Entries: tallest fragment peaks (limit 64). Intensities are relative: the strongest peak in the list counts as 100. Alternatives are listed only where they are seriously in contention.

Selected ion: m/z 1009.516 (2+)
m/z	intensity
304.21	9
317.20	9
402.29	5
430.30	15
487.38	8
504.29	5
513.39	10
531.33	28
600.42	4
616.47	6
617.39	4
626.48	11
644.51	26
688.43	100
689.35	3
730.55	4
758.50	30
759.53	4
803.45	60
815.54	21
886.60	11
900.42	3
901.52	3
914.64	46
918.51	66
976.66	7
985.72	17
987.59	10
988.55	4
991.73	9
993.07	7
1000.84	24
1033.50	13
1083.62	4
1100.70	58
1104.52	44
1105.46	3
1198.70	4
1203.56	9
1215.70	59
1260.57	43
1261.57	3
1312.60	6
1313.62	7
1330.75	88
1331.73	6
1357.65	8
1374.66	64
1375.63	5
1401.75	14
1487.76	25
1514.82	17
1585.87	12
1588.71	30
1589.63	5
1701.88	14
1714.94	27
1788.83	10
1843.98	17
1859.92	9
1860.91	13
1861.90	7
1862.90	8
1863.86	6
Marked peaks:
m/z 304.21: y2
m/z 317.20: b1
m/z 402.29: a2
m/z 430.30: b2
m/z 504.29: y4
m/z 513.39: b3-H2O
m/z 531.33: b3
m/z 600.42: y5-NH3
m/z 616.47: a4
m/z 617.39: y5
m/z 626.48: b4-H2O
m/z 644.51: b4
m/z 688.43: y6
m/z 689.35: y6 13C
m/z 730.55: a5
m/z 758.50: b5
m/z 759.53: b5 13C
m/z 803.45: y7
m/z 815.54: b6
m/z 886.60: a7
m/z 900.42: y8-H2O
m/z 914.64: b7
m/z 918.51: y8
m/z 985.72: b8
m/z 1000.84: precursor-H2O^2
m/z 1033.50: y9
m/z 1083.62: b9-NH3
m/z 1100.70: b9
m/z 1104.52: y10
m/z 1105.46: y10 13C
m/z 1198.70: b10-NH3
m/z 1203.56: y11
m/z 1215.70: b10
m/z 1260.57: y12
m/z 1261.57: y12 13C
m/z 1312.60: b11-H2O
m/z 1313.62: b11-NH3
m/z 1330.75: b11
m/z 1331.73: b11 13C
m/z 1357.65: y13-NH3
m/z 1374.66: y13
m/z 1375.63: y13 13C
m/z 1401.75: b12
m/z 1487.76: y14
m/z 1514.82: b13
m/z 1585.87: b14
m/z 1588.71: y15
m/z 1589.63: y15 13C
m/z 1701.88: y16
m/z 1714.94: b15
m/z 1843.98: b16
What it could be:
* (+229.16)-SLTINGVADDDALAEER, 99%
Modifications: a TMT 6/10/11-plex tag on the N-terminus | Backbone bonds with an ion: 16 of 16 | From protein: DnaJ homolog subfamily B member 6 (DNAJB6, O75190) | Location: 226-242 | Taxon: Homo sapiens | Neutral mass: 2017.017 Da

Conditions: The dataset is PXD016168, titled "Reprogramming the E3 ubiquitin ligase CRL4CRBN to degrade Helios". Source species: Homo sapiens. Recorded for this sample: run type: fraction series; strain: Jurkat; material: cells; health: T-cell acute lymphoblastic leukemia cell line; time: 4 hours; tmt channels: vehicle (DMSO) x3, ALV1 1 µM, ALV2 1 µM; fraction: 8. The proteins were cleaved with trypsin. The instrument was Orbitrap Fusion Lumos, and the fragmentation method was CID. The fragment scans are low resolution (about ±0.5 m/z).